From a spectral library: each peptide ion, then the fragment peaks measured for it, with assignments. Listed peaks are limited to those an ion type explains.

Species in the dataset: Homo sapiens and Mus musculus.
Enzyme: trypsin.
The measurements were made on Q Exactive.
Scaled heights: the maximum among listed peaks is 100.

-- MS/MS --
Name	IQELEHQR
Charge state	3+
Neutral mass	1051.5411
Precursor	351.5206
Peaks
MZ = 84.0450 ab = 9 assignment = immonium E-H2O
MZ = 86.0970 ab = 100 assignment = immonium L/I
MZ = 101.0713 ab = 4 assignment = immonium Q
MZ = 102.0554 ab = 7 assignment = immonium E
MZ = 110.0716 ab = 16 assignment = immonium H
MZ = 112.0876 ab = 3 assignment = immonium R-NH3
MZ = 175.1192 ab = 16 assignment = y1
MZ = 220.6220 ab = 5 assignment = y3++
MZ = 242.1501 ab = 2 assignment = b2
MZ = 276.1382 ab = 2 assignment = y4-H2O++
MZ = 303.1781 ab = 8 assignment = y2
MZ = 341.6855 ab = 3 assignment = y5++
MZ = 397.2021 ab = 7 assignment = y6-H2O++
MZ = 440.2360 ab = 12 assignment = y3
MZ = 461.2307 ab = 10 assignment = y7-H2O++
MZ = 461.7250 ab = 20 assignment = y7-NH3++
MZ = 569.2819 ab = 8 assignment = y4
MZ = 682.3654 ab = 6 assignment = y5
Estimated confidence: 0.99

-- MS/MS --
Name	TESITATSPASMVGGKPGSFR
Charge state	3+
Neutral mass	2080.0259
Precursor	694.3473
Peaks
MZ = 173.0919 ab = 39 assignment = internal TA
MZ = 173.1282 ab = 39 assignment = internal SI-CO
MZ = 175.1197 ab = 32 assignment = y1
MZ = 185.0917 ab = 34 assignment = internal SP
MZ = 187.1437 ab = 15 assignment = internal IT-CO
MZ = 201.1228 ab = 23 assignment = internal SI
MZ = 203.1023 ab = 100 assignment = a2
MZ = 215.1393 ab = 19 assignment = internal IT
MZ = 231.0972 ab = 99 assignment = b2
MZ = 256.1271 ab = 45 assignment = internal SPA
MZ = 274.1396 ab = 14 assignment = internal TAT
MZ = 300.1186 ab = 84 assignment = b3-H2O
MZ = 318.1286 ab = 57 assignment = b3
MZ = 343.1617 ab = 18 assignment = internal SPAS
MZ = 413.2010 ab = 22 assignment = b4-H2O
MZ = 561.7893 ab = 13 assignment = y11++
MZ = 563.2932 ab = 67 assignment = y5
MZ = 645.8341 ab = 100 assignment = y13++
MZ = 689.3504 ab = 54 assignment = y14++
MZ = 739.8740 ab = 48 assignment = y15++
MZ = 775.3931 ab = 47 assignment = y16++
MZ = 805.4316 ab = 75 assignment = y8
MZ = 816.9173 ab = 13 assignment = y17-H2O++
MZ = 825.9159 ab = 69 assignment = y17++
MZ = 904.5005 ab = 43 assignment = y9
MZ = 925.9717 ab = 15 assignment = y19++
MZ = 926.4761 ab = 22 assignment = y19++ isotope
MZ = 1122.5748 ab = 20 assignment = y11
MZ = 1290.6615 ab = 53 assignment = y13
MZ = 1377.6831 ab = 14 assignment = y14
Estimated confidence: 0.99

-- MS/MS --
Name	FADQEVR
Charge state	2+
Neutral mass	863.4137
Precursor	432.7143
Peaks
MZ = 72.0814 ab = 12 assignment = immonium V
MZ = 84.0448 ab = 7 assignment = immonium E-H2O
MZ = 88.0398 ab = 2 assignment = immonium D
MZ = 101.0713 ab = 4 assignment = immonium Q
MZ = 102.0552 ab = 5 assignment = immonium E
MZ = 112.0871 ab = 2 assignment = immonium R-NH3
MZ = 120.0810 ab = 100 assignment = immonium F
MZ = 158.0922 ab = 3 assignment = y1-NH3
MZ = 175.1188 ab = 18 assignment = y1
MZ = 191.1179 ab = 35 assignment = a2
MZ = 219.1127 ab = 18 assignment = b2
MZ = 274.1873 ab = 10 assignment = y2
MZ = 373.1337 ab = 2 assignment = internal DQE
MZ = 403.2299 ab = 4 assignment = y3
MZ = 514.2656 ab = 3 assignment = y4-NH3
MZ = 531.2877 ab = 12 assignment = y4
MZ = 646.3151 ab = 27 assignment = y5
MZ = 717.3517 ab = 14 assignment = y6
Estimated confidence: 0.99

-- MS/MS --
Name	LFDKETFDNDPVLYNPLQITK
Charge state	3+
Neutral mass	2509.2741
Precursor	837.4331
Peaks
MZ = 197.1280 ab = 31 assignment = internal PV
MZ = 233.1641 ab = 33 assignment = a2
MZ = 248.1601 ab = 21 assignment = y2
MZ = 261.1589 ab = 16 assignment = b2
MZ = 278.1130 ab = 12 assignment = internal YN
MZ = 310.2120 ab = 16 assignment = internal PVL
MZ = 312.1543 ab = 10 assignment = internal DPV
MZ = 339.2016 ab = 28 assignment = internal PLQ
MZ = 361.2430 ab = 14 assignment = y3
MZ = 391.1960 ab = 11 assignment = internal FDK
MZ = 452.2849 ab = 12 assignment = internal PLQI
MZ = 489.3040 ab = 17 assignment = y4
MZ = 613.2700 ab = 27 assignment = b10++
MZ = 633.3238 ab = 15 assignment = b5
MZ = 643.3794 ab = 19 assignment = y11++
MZ = 661.7962 ab = 13 assignment = b11++
MZ = 699.4386 ab = 98 assignment = y6
MZ = 734.3663 ab = 15 assignment = b6
MZ = 813.4828 ab = 67 assignment = y7
MZ = 881.4394 ab = 12 assignment = b7
MZ = 976.5439 ab = 100 assignment = y8
MZ = 996.4716 ab = 17 assignment = b8
MZ = 1089.6287 ab = 78 assignment = y9
MZ = 1188.6982 ab = 15 assignment = y10
MZ = 1207.5140 ab = 12 assignment = b10-H2O
MZ = 1208.5100 ab = 13 assignment = b10-NH3
MZ = 1225.5353 ab = 73 assignment = b10
MZ = 1285.7479 ab = 24 assignment = y11
MZ = 1421.6582 ab = 30 assignment = b12
Estimated confidence: 0.99